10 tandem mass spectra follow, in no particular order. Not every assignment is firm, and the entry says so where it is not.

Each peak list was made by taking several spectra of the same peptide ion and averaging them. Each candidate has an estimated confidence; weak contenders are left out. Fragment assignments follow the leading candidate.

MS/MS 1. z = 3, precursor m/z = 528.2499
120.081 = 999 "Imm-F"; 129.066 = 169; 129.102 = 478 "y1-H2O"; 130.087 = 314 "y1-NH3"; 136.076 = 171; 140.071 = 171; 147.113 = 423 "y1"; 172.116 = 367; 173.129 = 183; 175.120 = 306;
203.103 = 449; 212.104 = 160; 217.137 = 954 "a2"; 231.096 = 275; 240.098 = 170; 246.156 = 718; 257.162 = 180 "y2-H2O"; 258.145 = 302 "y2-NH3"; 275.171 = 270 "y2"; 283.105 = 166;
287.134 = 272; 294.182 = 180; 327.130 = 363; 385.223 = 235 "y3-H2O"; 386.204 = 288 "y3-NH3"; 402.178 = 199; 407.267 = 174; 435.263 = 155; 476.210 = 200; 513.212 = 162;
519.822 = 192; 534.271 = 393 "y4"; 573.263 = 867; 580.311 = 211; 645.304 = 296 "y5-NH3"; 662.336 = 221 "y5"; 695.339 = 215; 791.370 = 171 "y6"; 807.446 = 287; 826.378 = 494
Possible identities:
1. MIQGGGFTEQMQQK	0.90

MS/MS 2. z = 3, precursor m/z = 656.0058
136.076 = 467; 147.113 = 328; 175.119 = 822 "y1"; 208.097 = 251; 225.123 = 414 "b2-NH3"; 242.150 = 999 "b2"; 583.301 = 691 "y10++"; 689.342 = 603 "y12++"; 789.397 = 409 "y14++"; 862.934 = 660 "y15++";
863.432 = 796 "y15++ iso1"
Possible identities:
1. LQFSLPDSITVFGDRDR	0.90

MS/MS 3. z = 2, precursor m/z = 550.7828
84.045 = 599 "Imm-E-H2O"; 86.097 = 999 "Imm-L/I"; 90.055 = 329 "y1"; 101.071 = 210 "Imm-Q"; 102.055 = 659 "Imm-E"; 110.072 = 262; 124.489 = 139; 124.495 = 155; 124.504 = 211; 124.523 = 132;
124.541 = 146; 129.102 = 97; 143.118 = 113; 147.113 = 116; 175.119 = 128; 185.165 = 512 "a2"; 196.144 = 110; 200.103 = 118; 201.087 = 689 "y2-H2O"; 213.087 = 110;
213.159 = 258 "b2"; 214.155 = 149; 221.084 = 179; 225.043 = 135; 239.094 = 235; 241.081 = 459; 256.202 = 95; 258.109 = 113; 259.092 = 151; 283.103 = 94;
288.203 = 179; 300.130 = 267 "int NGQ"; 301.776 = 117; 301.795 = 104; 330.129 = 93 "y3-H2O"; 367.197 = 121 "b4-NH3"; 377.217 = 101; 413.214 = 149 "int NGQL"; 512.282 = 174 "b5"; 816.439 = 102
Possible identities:
1. LVNGQLQEEA	0.90

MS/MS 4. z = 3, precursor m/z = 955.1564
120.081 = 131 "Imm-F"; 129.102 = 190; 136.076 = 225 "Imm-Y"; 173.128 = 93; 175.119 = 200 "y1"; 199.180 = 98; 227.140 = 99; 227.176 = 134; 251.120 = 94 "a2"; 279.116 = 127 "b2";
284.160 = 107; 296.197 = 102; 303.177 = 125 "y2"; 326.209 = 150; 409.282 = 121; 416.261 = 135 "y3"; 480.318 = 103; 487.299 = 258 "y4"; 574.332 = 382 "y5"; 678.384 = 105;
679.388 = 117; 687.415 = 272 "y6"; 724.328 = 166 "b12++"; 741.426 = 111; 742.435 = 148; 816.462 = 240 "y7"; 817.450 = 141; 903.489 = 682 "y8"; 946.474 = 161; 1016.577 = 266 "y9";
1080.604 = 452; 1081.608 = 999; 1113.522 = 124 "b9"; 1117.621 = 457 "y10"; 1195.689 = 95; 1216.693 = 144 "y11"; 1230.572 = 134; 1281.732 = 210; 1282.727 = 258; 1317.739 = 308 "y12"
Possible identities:
1. MFLKTESFEYNGVTVTLSELSALQR	0.99

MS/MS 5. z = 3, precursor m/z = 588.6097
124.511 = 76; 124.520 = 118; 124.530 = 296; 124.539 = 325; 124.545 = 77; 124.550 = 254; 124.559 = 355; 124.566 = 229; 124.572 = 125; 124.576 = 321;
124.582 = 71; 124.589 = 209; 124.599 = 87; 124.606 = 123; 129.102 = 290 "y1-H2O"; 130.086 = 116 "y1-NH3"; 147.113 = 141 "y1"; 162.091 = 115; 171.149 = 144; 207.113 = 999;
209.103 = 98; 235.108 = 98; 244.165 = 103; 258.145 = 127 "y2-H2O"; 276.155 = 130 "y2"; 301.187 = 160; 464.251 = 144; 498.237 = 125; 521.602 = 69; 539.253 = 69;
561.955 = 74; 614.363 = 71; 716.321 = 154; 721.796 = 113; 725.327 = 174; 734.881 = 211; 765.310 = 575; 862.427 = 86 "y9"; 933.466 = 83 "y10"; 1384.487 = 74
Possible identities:
1. MGH(+79.97)AGAIIAGGKGTADEK	0.60

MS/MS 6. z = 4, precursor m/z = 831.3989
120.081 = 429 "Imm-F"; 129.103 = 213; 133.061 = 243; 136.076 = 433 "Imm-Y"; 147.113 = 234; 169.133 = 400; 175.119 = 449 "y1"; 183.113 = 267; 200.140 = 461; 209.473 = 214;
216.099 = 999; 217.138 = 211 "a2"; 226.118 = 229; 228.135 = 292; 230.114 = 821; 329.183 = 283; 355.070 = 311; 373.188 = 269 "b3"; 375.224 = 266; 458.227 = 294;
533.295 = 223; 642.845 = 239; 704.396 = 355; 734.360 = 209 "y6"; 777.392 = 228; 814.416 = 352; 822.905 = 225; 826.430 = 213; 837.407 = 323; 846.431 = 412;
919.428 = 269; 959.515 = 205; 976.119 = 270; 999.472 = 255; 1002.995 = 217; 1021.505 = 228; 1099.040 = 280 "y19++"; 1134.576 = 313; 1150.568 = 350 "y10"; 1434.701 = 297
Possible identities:
1. LMQNIYDFTPQYVVHDAHPGYVSSQWAR	0.60

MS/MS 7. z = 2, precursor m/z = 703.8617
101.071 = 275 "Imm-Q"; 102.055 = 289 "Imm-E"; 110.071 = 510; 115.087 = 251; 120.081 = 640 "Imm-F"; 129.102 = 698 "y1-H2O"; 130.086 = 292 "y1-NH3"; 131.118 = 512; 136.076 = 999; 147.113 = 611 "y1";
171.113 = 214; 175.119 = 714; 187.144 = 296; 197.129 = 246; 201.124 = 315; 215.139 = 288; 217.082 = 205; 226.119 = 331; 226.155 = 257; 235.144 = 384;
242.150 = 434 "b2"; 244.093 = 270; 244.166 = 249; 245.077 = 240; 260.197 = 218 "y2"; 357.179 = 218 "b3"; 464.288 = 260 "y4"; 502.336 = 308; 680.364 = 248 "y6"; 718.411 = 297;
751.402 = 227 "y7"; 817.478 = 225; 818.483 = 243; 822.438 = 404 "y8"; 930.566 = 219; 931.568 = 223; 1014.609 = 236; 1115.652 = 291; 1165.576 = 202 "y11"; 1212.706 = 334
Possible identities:
1. LQDEVAASEGFLK	0.99

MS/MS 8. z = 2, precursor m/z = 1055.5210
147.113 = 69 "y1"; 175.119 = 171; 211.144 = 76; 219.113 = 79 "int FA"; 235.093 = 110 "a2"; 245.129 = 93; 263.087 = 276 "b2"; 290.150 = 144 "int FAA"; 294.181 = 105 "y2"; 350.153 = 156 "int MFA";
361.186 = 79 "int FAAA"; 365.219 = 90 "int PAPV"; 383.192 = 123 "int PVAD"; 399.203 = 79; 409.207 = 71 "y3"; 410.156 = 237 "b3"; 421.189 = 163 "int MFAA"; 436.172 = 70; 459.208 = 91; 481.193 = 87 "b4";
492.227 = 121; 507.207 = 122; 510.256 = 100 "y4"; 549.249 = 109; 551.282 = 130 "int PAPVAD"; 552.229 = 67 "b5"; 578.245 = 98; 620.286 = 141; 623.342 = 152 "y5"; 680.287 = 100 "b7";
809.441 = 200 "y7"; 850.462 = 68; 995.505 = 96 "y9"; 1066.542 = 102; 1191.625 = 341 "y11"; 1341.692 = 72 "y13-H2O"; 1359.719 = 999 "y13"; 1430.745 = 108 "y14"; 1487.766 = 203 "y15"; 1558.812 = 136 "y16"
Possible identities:
1. MMFAAAGAPAPVADSVLTDFK	0.99

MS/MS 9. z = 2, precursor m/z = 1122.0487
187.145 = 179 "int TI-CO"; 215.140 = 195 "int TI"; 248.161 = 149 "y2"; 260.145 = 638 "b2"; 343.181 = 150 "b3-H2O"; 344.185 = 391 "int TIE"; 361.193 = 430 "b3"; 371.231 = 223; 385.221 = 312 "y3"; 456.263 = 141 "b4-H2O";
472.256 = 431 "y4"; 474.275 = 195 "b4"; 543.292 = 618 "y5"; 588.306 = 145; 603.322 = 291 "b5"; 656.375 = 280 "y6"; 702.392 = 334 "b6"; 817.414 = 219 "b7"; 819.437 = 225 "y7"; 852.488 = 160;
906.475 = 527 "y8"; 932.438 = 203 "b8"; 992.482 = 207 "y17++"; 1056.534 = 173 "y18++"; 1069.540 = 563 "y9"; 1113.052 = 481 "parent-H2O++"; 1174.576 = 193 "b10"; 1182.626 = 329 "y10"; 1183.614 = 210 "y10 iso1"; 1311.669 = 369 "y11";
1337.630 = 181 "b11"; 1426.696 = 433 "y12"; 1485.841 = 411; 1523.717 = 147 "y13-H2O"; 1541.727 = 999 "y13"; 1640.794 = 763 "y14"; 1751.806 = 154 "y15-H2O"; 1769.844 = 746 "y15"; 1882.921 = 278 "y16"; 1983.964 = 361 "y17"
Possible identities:
1. MKTIEVDDELYSYIASHTK	0.99

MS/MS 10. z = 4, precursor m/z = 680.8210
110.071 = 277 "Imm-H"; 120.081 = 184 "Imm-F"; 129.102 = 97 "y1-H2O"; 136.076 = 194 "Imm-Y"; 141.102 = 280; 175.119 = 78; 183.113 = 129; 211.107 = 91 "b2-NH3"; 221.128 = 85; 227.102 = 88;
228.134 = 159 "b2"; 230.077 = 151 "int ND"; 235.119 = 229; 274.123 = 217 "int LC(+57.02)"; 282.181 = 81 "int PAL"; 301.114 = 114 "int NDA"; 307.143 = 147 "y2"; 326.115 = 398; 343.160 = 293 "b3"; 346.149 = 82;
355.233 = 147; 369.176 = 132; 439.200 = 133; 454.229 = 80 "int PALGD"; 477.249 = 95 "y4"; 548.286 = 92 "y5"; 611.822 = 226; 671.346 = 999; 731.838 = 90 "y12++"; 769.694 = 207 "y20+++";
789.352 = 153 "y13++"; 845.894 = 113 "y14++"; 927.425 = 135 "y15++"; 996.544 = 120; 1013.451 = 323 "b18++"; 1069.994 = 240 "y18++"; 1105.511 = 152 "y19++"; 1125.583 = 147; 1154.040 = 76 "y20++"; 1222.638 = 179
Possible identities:
1. LNDAPALGDYLDEESREHFAGLC(+57.02)K	0.99

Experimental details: Sample species: Escherichia coli. The fragments were produced by HCD.